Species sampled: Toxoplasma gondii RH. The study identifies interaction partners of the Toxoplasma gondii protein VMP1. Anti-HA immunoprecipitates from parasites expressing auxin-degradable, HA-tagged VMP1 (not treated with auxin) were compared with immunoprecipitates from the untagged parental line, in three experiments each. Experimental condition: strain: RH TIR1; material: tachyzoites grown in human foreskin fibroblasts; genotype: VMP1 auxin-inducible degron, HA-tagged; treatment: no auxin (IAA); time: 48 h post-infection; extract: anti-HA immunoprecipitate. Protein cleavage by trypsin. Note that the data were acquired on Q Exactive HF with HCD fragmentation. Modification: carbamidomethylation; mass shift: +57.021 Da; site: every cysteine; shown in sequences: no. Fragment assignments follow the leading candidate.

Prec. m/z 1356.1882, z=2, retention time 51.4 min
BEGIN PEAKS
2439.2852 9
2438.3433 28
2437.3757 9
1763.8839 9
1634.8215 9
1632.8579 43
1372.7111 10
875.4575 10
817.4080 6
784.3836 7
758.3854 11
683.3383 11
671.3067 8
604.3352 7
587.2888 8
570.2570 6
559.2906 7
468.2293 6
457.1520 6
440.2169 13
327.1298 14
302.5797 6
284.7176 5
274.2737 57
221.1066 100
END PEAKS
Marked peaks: 604.3352 (y5), 875.4575 (y8 +GDV), 1372.7111 (y13), 1632.8579 (y15 +PY), 1763.8839 (y16 +M), 671.3067 (b6-17), 327.1298 (internal PDN)
Ranked matches: {"FTPDNLFLMPYGPVMLGDVSALWK": 0.60}
Measured neutral mass: 2710.362 Da